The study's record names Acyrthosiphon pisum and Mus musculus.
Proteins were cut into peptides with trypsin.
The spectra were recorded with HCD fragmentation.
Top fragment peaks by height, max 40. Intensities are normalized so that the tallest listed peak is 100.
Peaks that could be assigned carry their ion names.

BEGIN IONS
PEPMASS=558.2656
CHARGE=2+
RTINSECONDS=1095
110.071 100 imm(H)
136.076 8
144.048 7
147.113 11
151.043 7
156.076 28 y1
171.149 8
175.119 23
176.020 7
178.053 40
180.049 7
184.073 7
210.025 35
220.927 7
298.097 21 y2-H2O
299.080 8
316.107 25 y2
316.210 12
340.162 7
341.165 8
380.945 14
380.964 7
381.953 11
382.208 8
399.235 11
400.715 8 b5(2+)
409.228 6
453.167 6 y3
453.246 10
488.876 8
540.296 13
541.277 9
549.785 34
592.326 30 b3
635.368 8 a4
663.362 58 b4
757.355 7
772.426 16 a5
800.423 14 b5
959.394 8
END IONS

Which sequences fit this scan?
* [TMTpro]-ASEAHC[Carbamidomethyl]H [90%]

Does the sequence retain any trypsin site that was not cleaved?
Zero.